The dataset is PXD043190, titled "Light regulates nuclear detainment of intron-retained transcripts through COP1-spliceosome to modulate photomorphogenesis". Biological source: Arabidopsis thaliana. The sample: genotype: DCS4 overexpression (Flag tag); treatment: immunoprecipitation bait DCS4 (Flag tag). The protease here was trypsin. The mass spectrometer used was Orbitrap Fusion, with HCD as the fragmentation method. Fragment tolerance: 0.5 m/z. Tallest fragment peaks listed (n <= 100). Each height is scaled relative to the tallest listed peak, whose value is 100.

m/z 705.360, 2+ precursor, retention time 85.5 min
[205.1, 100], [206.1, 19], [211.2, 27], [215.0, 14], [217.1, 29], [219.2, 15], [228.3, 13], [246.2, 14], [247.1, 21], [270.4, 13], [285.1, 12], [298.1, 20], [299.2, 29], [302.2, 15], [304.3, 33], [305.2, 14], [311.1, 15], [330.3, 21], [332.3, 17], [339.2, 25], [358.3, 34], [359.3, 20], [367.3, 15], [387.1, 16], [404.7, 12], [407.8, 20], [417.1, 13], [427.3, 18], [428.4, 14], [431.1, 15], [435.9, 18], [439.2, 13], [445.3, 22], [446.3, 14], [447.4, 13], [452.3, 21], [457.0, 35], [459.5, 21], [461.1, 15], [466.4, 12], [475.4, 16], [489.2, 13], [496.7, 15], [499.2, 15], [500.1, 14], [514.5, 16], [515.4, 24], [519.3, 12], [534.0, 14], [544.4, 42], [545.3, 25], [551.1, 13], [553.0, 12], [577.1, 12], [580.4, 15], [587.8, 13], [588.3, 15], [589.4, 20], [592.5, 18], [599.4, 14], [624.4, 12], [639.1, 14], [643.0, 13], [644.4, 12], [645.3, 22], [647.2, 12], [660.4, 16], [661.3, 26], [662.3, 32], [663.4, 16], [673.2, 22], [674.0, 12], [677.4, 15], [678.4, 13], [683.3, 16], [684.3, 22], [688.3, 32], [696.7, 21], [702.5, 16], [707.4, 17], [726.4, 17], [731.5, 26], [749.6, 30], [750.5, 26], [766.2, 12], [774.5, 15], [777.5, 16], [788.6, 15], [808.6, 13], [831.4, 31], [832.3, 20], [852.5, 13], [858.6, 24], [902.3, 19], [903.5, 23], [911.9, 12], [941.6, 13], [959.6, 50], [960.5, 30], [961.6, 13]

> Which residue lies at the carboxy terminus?
Tryptophan, W.

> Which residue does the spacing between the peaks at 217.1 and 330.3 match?
The two peaks differ by 113.2; this matches leucine or isoleucine (L/I), residue mass 113.1.

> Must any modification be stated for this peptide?
No, none to report.

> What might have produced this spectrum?
1. SELGQFSPIFVW (0.99)

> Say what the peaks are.
205.1 y1+; 217.1 b2+; 302.2 a3+; 304.3 y2+; 330.3 b3+; 387.1 b4+; 515.4 b5+; 661.3 y5+; 662.3 b6+; 663.4 b6+ 13C; 696.7 prec-H2O++; 959.6 b9+; 960.5 b9+ 13C

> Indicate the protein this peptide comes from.
Guanylate-binding family protein (GBPL3, F4KG14), residues 199 to 210 (shared; other genes: 3).

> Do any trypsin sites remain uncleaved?
None present.

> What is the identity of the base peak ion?
m/z 205.1 is assigned as y1+, that is, the last residue (W), charge 1+.

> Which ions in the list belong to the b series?
b2, b3, b4, b5, b6 and b9.